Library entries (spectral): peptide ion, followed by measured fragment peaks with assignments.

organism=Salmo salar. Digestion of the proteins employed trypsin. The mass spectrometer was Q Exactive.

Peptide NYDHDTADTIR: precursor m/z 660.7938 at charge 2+
> '158.092' '9' = y1-NH3
> '175.119' '48' = y1
> '233.091' '11'
> '244.165' '31'
> '250.118' '46' = a2
> '253.092' '40' = int. DH
> '278.113' '16' = b2
> '288.202' '16' = y2
> '357.604' '7'
> '369.226' '9'
> '372.794' '8'
> '389.251' '71' = y3
> '455.717' '8'
> '464.729' '29' = y8^2
> '465.230' '33' = y8^2 13C
> '522.242' '14' = y9^2
> '563.509' '7'
> '575.312' '11' = y5
> '608.761' '35'
> '643.356' '9'
> '645.231' '10' = b5
> '652.269' '10'
> '676.363' '72' = y6
> '734.161' '9'
> '791.390' '100' = y7
> '855.500' '8'
> '916.477' '11'
> '928.449' '45' = y8
> '1043.478' '15' = y9
> '1044.465' '16'
Posterior probability: 0.99

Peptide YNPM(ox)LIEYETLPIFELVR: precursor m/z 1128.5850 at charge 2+
> '175.118' '34' = y1
> '184.073' '12'
> '204.086' '12'
> '210.025' '25'
> '228.134' '12'
> '245.095' '100' = int. PM(ox)
> '278.114' '11' = b2
> '294.179' '7'
> '330.182' '10'
> '353.499' '6'
> '358.178' '79' = int. PM(ox)L
> '387.272' '8' = y3
> '443.267' '27'
> '471.263' '32' = int. PM(ox)LI
> '487.250' '10'
> '505.175' '9' = b4-NH3
> '600.301' '11' = int. PM(ox)LIE
> '607.289' '8' = a5
> '635.284' '9' = b5
> '663.377' '9' = y5
> '743.013' '7'
> '748.372' '11' = b6
> '806.462' '7'
> '873.520' '89' = y7
> '969.545' '9'
> '986.590' '25' = y8
> '1087.647' '53' = y9
> '1216.693' '27' = y10
> '1217.683' '38'
> '1293.710' '10'
> '1379.753' '59' = y11
> '1508.797' '81' = y12
> '1621.882' '41' = y13
> '1622.882' '47' = y13 13C
> '1734.957' '13' = y14
> '1735.970' '24' = y14 13C
Posterior probability: 0.99

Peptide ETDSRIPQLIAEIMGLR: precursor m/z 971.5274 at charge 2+
> '159.091' '15'
> '168.065' '8'
> '175.119' '10' = y1
> '179.034' '6'
> '204.086' '9'
> '227.114' '4'
> '274.092' '6'
> '316.103' '4'
> '328.197' '5' = y3-NH3
> '339.202' '3' = int. IPQ
> '342.141' '3'
> '358.114' '3'
> '395.228' '4'
> '443.187' '1'
> '457.172' '2'
> '459.235' '4' = y4-NH3
> '475.180' '1'
> '476.267' '3' = y4
> '520.773' '3' = b9^2
> '554.223' '3'
> '571.249' '2' = b5-H2O
> '572.233' '4' = b5-NH3
> '589.349' '10' = y5
> '620.303' '3'
> '637.329' '6'
> '674.343' '4' = a6
> '677.350' '4' = b12^2
> '685.327' '3' = b6-NH3
> '702.344' '6' = b6
> '753.878' '2'
> '762.885' '5'
> '789.427' '6' = y7
> '798.966' '100' = y14^2
> '803.413' '2'
> '812.427' '3'
> '907.002' '9' = y16^2
> '943.465' '5'
> '950.511' '5'
> '962.520' '28' = precursor-H2O^2
> '1015.590' '4' = y9
> '1040.537' '4' = b9
> '1065.501' '1'
> '1094.511' '6'
> '1125.606' '3'
> '1153.605' '2' = b10
> '1190.536' '2'
> '1207.599' '5'
> '1224.652' '2' = b11
> '1225.652' '2' = b11 13C
> '1240.709' '39' = y11
> '1325.696' '1'
> '1353.748' '12'
> '1654.834' '1' = b15
> '1740.942' '3'
> '1767.949' '3' = b16
Posterior probability: 0.99

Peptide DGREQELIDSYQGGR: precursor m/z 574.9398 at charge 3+
> '157.097' '4'
> '158.092' '4' = y1-NH3
> '175.119' '11' = y1
> '178.053' '12'
> '185.092' '10'
> '210.025' '10'
> '223.108' '11'
> '226.119' '4'
> '229.118' '6' = int. ID
> '289.162' '21' = y3
> '292.130' '4' = int. YQ
> '314.135' '11'
> '329.157' '4' = b3
> '344.157' '4'
> '348.118' '4'
> '358.151' '7' = b6^2
> '379.160' '4' = int. SYQ
> '392.187' '9'
> '399.209' '5' = y4-H2O
> '400.193' '8' = y4-NH3
> '417.220' '33' = y4
> '441.265' '5'
> '458.201' '5' = b4
> '471.234' '2' = b8^2
> '475.228' '2'
> '481.312' '1'
> '498.339' '6'
> '545.306' '2'
> '558.266' '4' = a5
> '572.281' '3'
> '580.284' '23' = y5
> '585.371' '5'
> '586.257' '16' = b5
> '600.272' '8'
> '667.315' '59' = y6
> '672.405' '26'
> '687.306' '21' = a6
> '698.279' '6' = b6-NH3
> '715.300' '100' = b6
> '764.333' '13' = y7-H2O
> '771.473' '16'
> '782.343' '90' = y7
> '800.390' '18' = a7
> '828.384' '65' = b7
> '834.454' '13'
> '877.418' '6' = y8-H2O
> '895.429' '25' = y8
> '899.538' '5'
> '913.474' '6' = a8
> '941.471' '7' = b8
> '986.549' '4'
> '998.349' '1'
> '1056.487' '6' = b9
> '1125.514' '5' = b10-H2O
> '1143.523' '3' = b10
Posterior probability: 0.99

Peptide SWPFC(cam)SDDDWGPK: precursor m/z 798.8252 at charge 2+
> '159.092' '24' = immonium W
> '187.086' '34'
> '217.133' '100' = int. PF-CO
> '244.165' '24' = y2
> '245.128' '40' = int. PF
> '246.123' '61' = a2
> '274.118' '41' = b2
> '301.187' '38' = y3
> '355.198' '3'
> '363.097' '2' = int. C(cam)SD
> '371.170' '2' = b3
> '377.165' '7'
> '405.159' '21' = int. PFC(cam)
> '433.211' '2'
> '470.248' '2'
> '478.126' '3' = int. C(cam)SDD
> '487.266' '82' = y4
> '492.194' '3' = int. PFC(cam)S
> '540.205' '3' = y9^2
> '552.235' '2'
> '593.152' '8'
> '602.295' '25' = y5
> '607.217' '7' = int. PFC(cam)SD
> '662.268' '33' = y11^2
> '702.354' '3'
> '717.319' '28' = y6
> '722.246' '4' = int. PFC(cam)SDD
> '745.410' '4'
> '756.397' '3'
> '832.346' '18' = y7
> '836.238' '3'
> '837.269' '16'
> '860.399' '3'
> '871.429' '3'
> '919.377' '74' = y8
> '946.481' '2'
> '970.395' '3'
> '1000.508' '3'
> '1041.556' '2'
> '1061.397' '3' = y9-H2O
> '1062.381' '23' = y9-NH3
> '1079.410' '95' = y9
> '1150.535' '2'
> '1226.478' '53' = y10
> '1305.534' '3'
> '1323.533' '47' = y11
> '1386.711' '3'
Posterior probability: 0.99